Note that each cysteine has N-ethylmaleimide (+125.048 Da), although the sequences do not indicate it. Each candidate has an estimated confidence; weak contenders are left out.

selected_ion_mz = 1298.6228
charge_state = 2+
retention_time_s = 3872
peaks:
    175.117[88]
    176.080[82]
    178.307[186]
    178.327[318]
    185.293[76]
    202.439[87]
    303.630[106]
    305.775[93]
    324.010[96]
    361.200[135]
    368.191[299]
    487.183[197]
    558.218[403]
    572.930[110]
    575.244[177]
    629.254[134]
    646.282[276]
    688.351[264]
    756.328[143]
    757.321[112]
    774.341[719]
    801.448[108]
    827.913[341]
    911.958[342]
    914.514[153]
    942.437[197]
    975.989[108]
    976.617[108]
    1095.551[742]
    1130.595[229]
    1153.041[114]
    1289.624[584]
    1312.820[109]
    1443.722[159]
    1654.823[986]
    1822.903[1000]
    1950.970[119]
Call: QYDPAAQPAPGGPSESELIAQQWR
Posterior probability: 99%
Calculated mass: 2595.2354 Da | Error: -1.7 ppm | Measured neutral mass: 2595.231 Da | Peptide ends: one end was not made by the enzyme
Marked peaks: 1822.90 [y_17] | 1654.82 [y_15] | 1095.55 [y_21++] | 774.34 [b_7] | 1289.62 [precursor-H2O++] | 558.22 [b_5-NH3] | 911.96 [y_17++] | 827.91 [y_15++] | 368.19 [PAAQ internal] | 646.28 [b_6] | 688.35 [y_5] | 1130.60 [y_9] | 487.18 [b_4-NH3] | 942.44 [b_9] | 575.24 [b_5] | 1443.72 [y_12] | 914.51 [y_7] | 756.33 [b_7-H2O] | 361.20 [y_2] | 629.25 [b_6-NH3] | 1950.97 [y_18] | 757.32 [b_7-NH3] | 801.45 [y_6] | 975.99 [y_18++] | 175.12 [y_1]

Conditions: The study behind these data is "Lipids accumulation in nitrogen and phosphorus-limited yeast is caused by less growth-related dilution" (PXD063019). Organisms in this study: Yarrowia lipolytica and Rhodotorula toruloides. Recorded for this sample: strain: IFO0880; material: cells; method: label-free data-dependent acquisition, Orbitrap Fusion Lumos. Protease for the digest: trypsin. Peptides were fragmented with HCD.